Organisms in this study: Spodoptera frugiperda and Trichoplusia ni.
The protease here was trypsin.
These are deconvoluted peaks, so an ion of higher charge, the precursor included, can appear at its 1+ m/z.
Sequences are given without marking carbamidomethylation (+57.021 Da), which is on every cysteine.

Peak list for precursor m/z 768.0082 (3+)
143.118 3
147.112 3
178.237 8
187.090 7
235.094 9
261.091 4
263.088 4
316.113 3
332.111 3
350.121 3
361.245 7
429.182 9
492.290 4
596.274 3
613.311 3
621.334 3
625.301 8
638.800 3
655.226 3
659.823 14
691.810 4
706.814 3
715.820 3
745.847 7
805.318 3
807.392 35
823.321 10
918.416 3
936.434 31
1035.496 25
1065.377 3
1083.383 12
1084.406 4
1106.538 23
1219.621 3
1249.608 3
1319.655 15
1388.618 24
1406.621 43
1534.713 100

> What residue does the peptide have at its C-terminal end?
Lysine (K)

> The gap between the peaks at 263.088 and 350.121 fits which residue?
The residue matching the gap of 87.033 is serine (S), residue mass 87.032.

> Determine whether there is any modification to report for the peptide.
No, nothing to report.

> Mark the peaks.
ion	m/z
y1	147.11
a2	235.09
int. ME	261.09
b2	263.09
int. EGE	316.11
b3-H2O	332.11
b3	350.12
y3	361.25
int. PAME	429.18
y4	492.29
y5	621.33
b6	655.23
y7	807.39
b8	823.32
y8-H2O	918.42
y8	936.43
y9	1035.50
b10-H2O	1065.38
b10	1083.38
y10	1106.54
y11	1219.62

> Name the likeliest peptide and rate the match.
MMSMSSPAMEIAVEGEEMTIK
Est. probability: 99%
Runners-up: n/a

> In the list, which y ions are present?
y1, y3, y4, y5, y7, y8, y9, y10 and y11.

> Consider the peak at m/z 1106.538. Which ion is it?
At m/z 1106.538: y10, corresponding to the last 10 residues (AVEGEEMTIK), charge 1+.

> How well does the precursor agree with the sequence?
Referenced to the computed m/z of 768.0096, the error is -1.9 ppm.